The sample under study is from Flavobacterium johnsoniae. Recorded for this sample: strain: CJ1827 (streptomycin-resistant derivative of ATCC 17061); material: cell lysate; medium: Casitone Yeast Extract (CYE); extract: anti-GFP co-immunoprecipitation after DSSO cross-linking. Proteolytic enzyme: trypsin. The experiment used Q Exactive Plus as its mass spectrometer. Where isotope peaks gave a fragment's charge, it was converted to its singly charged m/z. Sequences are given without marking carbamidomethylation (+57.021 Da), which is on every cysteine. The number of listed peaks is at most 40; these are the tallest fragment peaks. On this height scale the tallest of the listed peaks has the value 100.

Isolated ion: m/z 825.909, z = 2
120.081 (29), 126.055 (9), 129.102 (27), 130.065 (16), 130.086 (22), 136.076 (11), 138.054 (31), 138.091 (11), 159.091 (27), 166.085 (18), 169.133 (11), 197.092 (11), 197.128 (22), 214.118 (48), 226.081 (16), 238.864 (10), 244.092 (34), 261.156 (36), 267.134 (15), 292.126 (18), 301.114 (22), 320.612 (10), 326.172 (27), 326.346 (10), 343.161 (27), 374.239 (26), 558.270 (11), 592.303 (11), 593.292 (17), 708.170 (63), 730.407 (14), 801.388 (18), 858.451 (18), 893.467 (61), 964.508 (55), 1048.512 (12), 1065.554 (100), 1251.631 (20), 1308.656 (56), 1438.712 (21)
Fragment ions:
129.10  y1-H2O
130.09  y1-NH3
136.08  Y immonium
159.09  W immonium
197.09  b2-NH3
214.12  b2
226.08  int NE-H2O
244.09  int NE
261.16  y2
292.13  int YQ
301.11  int NEG
343.16  b3
374.24  y3
730.41  y6
893.47  y7
964.51  y8
1065.55  y9
1251.63  y10
1308.66  y11
Hits:
1. VNEGWTAYQEVLNK (confidence 99%)
Chemical formula: C74H111N19O24
Monoisotopic mass: 1649.8049 Da
Explained intensity: 62%
Bond coverage: 9 of 13
Protein's organism: Flavobacterium johnsoniae
Order taken from the database: V1-N2, Q9-V11, N13-K14